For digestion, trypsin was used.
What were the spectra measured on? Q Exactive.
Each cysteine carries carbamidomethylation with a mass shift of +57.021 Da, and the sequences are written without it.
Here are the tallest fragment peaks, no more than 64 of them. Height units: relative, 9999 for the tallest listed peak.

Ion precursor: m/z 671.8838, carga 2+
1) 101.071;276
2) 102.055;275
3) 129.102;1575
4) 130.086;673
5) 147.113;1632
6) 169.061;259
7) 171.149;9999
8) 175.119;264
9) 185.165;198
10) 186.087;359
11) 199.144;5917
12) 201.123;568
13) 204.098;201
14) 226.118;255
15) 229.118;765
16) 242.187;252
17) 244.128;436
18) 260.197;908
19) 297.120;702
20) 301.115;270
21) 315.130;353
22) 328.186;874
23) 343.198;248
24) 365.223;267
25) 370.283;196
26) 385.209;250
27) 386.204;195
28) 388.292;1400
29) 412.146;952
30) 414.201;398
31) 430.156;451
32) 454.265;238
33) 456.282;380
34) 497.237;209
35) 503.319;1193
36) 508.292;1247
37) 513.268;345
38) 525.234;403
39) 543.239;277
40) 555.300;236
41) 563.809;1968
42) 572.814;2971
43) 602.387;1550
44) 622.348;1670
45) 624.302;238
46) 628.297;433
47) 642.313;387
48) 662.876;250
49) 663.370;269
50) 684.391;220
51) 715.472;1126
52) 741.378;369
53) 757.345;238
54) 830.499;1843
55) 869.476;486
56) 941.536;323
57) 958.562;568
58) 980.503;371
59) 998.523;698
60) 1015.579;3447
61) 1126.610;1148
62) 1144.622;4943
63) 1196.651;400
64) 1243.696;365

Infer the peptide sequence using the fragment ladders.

At charge 2+, a precursor m/z of 671.8838 gives a neutral mass of 1341.753 Da.

y series, reading in from the C-terminus, initial value water plus a proton (19.018):
y1 147.113: +128.095 = K
y2 260.197: +113.084 = L/I
y3 388.292: +128.095 = K
y4 503.319: +115.027 = D
y5 602.387: +99.068 = V
y6 715.472: +113.085 = L/I
y7 830.499: +115.027 = D
y8 958.562: +128.063 = Q
y9 1015.579: +57.017 = G
y10 1144.622: +129.043 = E
y11 1243.696: +99.074 = V
Taking the last y ion from MH+ leaves 99.06 = V

The b ladder begins at 1.007 (a proton) and is read from the N-terminus:
b2 199.144: +198.137 = perhaps V + V
b3 328.186: +129.042 = E
b4 385.209: +57.023 = G
b5 513.268: +128.059 = Q
b6 628.297: +115.029 = D
b7 741.378: +113.081 = L/I
b ion 1196.651: +455.273 = a gap, not read here
From the last b ion up to MH+ less water: 128.10 = K

Peptide matched to the spectrum: VVEGQDIVDKIK, computed mass 1341.750 Da. The masses do not tell L from I, so that choice is not read from the ladders.

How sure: 99%
Fragment ions: 101.07 [imm Q], 102.06 [imm E], 129.10 [y1-H2O], 130.09 [y1-NH3], 147.11 [y1], 171.15 [a2], 186.09 [GQ internal], 199.14 [b2], 201.12 [VE-CO internal], 229.12 [VE internal], 242.19 [y2-H2O], 244.13 [DK internal], 260.20 [y2], 297.12 [EGQ-H2O internal], 301.12 [GQD internal], 315.13 [EGQ internal], 328.19 [b3], 343.20 [VDK internal], 370.28 [y3-H2O], 385.21 [b4], 388.29 [y3], 414.20 [VEGQ internal], 430.16 [EGQD internal], 456.28 [IVDK internal], 503.32 [y4], 508.29 [y9 2+], 513.27 [b5], 563.81 [y10-H2O 2+], 572.81 [y10 2+], 602.39 [y5], 622.35 [y11 2+], 628.30 [b6], 662.88 [precursor-H2O 2+], 663.37 [precursor-NH3 2+], 715.47 [y6], 741.38 [b7], 830.50 [y7], 941.54 [y8-NH3], 958.56 [y8], 1015.58 [y9], 1126.61 [y10-H2O], 1144.62 [y10], 1196.65 [b11], 1243.70 [y11]